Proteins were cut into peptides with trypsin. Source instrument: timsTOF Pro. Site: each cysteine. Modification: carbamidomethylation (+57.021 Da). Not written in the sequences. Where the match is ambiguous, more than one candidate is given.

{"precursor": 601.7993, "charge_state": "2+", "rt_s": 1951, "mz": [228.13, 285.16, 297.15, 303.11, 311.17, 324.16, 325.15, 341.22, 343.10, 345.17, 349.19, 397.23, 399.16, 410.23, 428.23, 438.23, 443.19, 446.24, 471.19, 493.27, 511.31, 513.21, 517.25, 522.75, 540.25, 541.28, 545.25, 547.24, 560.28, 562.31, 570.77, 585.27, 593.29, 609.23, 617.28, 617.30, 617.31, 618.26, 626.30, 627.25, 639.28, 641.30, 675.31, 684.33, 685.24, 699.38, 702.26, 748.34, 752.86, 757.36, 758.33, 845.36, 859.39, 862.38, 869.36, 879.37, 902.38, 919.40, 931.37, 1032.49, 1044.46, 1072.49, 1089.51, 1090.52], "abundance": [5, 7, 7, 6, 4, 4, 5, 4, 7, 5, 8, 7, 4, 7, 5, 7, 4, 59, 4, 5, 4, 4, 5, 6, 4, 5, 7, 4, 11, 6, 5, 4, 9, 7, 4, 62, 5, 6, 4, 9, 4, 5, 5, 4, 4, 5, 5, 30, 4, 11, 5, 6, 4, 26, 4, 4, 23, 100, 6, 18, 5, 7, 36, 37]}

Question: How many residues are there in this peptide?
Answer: Length: 12 residues.

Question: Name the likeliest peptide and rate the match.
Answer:
1. IGLGNMGNPMAK | confident

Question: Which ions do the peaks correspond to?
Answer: 349.19 y3, 446.24 y4, 560.28 y5, 617.30 y6, 748.34 y7, 862.38 y8, 919.40 y9, 1032.49 y10, 1089.51 y11, 341.22 b4, 757.36 b8, 428.23 y4-18, 845.36 y8-17, 902.38 y9-17, 1072.49 y11-17, 626.30 b7-17, 228.13 internal GLG, 303.11 internal GNM, 1090.52 y11 iso1

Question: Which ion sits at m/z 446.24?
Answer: mz=446.24; ion=y4; description=the last 4 residues (PMAK), charge 1+

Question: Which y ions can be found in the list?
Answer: y3, y4, y5, y6, y7, y8, y9, y10 and y11.

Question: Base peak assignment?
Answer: The signal at m/z 919.40 corresponds to y9, namely the last 9 residues (GNMGNPMAK), charge 1+.

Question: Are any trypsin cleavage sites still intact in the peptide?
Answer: No missed sites.